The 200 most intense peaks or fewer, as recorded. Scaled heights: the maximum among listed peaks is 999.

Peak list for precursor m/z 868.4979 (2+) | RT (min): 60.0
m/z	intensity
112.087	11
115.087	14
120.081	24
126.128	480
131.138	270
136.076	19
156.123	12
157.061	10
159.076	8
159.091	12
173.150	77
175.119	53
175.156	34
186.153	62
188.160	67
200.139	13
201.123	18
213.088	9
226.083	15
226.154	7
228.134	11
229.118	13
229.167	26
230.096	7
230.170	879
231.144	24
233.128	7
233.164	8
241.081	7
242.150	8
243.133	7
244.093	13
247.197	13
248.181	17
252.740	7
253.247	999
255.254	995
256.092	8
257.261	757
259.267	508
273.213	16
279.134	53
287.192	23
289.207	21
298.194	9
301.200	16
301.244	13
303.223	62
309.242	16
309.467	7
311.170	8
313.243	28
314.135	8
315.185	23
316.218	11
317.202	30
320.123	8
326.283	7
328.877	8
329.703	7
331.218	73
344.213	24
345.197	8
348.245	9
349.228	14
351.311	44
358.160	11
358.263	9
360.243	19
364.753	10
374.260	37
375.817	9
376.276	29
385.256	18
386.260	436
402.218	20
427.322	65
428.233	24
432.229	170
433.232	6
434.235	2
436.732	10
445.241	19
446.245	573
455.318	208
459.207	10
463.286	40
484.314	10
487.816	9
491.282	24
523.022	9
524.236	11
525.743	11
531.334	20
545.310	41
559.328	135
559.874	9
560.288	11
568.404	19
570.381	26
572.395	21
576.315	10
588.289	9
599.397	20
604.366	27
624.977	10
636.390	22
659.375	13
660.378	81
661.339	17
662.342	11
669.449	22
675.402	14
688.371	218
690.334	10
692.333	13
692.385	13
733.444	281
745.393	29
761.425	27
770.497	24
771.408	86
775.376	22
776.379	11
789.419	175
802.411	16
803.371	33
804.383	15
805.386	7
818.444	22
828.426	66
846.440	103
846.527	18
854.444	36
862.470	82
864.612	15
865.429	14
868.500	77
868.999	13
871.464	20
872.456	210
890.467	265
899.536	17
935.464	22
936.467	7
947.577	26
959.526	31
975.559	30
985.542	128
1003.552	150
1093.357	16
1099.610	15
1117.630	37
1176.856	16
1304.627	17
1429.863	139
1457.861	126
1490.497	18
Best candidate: [TMT6plex]-TDLETTLPK[TMT6plex]PY 99%
Elemental formula: C74[13C]8H132N14[15N]2O24 | Precursor error: +0.2 ppm | Cleavages seen: 9 of 10 | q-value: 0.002 | Taxon: Pisum sativum | Observed mass: 1734.981 Da | Peptide ends: one end was not made by the enzyme
What each peak is:
y2	279.134
y3	636.390
y4	733.444
y5	846.527
y6	947.577
b1	331.218
b2	446.245
b3	559.328
b4	688.371
b5	789.419
b6	890.467
b7	1003.552
b9	1457.861
b2-H2O	428.233
b5-H2O	771.408
b6-H2O	872.456
b7-H2O	985.542
a1	303.223
a3	531.334
a4	660.378
a5	761.425
a6	862.470
a7	975.559
a9	1429.863
precursor(2+)	868.500
DLE internal	358.160
DLET internal	459.207
LPK[TMT6plex] internal	568.404
TLPK[TMT6plex] internal	669.449
Imm-Y	136.076
intact tag	230.170
reporter	126.128
reporter	131.138
precursor(2+) 13C	868.999

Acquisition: The analysed material came from Lathyrus oleraceus subsp. oleraceus. Conditions of this sample: material: seed protein isolate. Protease for the digest: trypsin. Instrument used: Q Exactive.